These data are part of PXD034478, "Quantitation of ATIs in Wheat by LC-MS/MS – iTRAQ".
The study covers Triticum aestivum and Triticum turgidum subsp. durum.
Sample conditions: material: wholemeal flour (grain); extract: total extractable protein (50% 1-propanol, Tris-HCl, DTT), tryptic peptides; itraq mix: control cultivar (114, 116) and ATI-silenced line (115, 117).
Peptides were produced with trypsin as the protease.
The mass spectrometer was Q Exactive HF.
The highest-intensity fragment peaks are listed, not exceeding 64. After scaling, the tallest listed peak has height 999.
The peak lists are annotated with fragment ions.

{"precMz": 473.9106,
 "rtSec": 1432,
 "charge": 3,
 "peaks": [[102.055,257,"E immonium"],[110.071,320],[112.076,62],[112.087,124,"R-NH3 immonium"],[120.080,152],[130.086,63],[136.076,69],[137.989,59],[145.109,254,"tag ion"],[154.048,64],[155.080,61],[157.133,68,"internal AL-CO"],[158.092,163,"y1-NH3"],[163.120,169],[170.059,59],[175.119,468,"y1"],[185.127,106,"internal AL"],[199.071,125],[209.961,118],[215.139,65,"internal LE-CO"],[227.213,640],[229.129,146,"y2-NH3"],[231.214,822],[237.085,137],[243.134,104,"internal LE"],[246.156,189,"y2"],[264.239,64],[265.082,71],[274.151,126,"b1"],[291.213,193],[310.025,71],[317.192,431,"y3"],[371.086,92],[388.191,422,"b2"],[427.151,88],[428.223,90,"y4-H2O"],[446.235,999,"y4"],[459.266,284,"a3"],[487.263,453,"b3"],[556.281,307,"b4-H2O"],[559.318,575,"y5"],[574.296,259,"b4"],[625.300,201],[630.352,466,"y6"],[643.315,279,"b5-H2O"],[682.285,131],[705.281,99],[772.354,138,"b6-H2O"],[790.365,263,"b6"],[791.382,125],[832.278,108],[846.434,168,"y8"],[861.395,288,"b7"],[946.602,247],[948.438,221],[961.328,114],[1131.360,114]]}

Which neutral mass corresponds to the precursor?
Neutral mass: 1418.710 Da; formula: (m/z − 1.00728) × 3.

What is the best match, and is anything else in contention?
{"[+144.1021]-ENVSSEALEAAR": 0.99}

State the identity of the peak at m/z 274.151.
m/z 274.151 is due to b1, that is, the first residue (E), charge 1+.

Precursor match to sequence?
The computed m/z is 473.9114; the error is therefore -1.7 ppm.

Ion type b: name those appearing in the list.
b1, b2, b3, b4, b6 and b7.